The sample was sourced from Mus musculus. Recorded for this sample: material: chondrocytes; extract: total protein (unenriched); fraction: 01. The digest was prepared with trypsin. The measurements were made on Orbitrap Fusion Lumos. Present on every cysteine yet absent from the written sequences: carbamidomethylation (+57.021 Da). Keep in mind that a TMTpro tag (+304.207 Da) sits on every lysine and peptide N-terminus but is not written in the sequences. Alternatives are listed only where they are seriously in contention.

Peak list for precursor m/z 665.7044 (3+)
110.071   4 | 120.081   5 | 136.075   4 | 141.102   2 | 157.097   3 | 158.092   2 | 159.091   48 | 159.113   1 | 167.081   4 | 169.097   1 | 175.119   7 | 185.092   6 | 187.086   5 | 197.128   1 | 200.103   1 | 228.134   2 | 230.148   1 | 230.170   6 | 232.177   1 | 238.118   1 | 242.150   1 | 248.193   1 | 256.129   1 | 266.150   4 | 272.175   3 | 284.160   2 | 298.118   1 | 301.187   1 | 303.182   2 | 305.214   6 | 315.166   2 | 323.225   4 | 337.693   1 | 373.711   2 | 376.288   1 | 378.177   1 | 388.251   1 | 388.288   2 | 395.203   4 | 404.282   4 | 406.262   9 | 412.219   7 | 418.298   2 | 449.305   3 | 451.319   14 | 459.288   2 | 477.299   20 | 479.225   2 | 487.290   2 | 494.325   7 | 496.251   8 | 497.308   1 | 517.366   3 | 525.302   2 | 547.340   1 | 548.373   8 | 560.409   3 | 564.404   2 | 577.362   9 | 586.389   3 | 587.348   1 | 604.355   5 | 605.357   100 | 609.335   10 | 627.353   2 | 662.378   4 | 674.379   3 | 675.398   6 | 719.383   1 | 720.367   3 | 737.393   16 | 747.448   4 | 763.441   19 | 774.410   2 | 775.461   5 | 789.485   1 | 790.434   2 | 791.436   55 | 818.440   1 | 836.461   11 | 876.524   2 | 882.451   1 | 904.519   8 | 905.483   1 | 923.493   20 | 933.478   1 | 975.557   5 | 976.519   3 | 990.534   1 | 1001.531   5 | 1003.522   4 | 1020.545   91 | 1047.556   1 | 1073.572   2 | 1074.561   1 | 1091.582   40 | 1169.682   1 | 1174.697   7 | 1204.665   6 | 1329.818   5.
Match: TAQWIAPSVQLTGYR (almost certain)
Chemical formula: C85[13C]7H144N22[15N]2O25; Mass error: +0.2 ppm; Share of listed intensity explained: 79%; Bonds covered: 13 of 14; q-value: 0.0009; Cleavage: one end was not made by the enzyme
Matched peaks: imm Y = 136.075 | int. AP-CO = 141.102 | int. PS-CO = 157.097 | y1-NH3 = 158.092 | imm W = 159.091 | int. PS-H2O = 167.081 | int. AP = 169.097 | y1 = 175.119 | int. PS = 185.092 | int. AQ = 200.103 | int. VQ = 228.134 | int. APS-H2O = 238.118 | int. QL = 242.150 | int. APS = 256.129 | int. PSV-H2O = 266.150 | int. PSV = 284.160 | whole tag = 305.214 | int. SVQ = 315.166 | y3-NH3 = 378.177 | y3 = 395.203 | b1 = 406.262 | int. PSVQ = 412.219 | a2 = 449.305 | b2-H2O = 459.288 | b2 = 477.299 | y4-NH3 = 479.225 | y4 = 496.251 | int. PSVQL = 525.302 | a3 = 577.362 | b3-H2O = 587.348 | b3 = 605.357 | y5 = 609.335 | y6-H2O = 719.383 | y6-NH3 = 720.367 | y6 = 737.393 | a4 = 763.441 | b4-NH3 = 774.410 | b4 = 791.436 | y7 = 836.461 | a5 = 876.524 | b5 = 904.519 | y8-H2O = 905.483 | y8 = 923.493 | b6 = 975.557 | y9-NH3 = 1003.522 | y9 = 1020.545 | y10-H2O = 1073.572 | y10-NH3 = 1074.561 | y10 = 1091.582 | y11 = 1204.665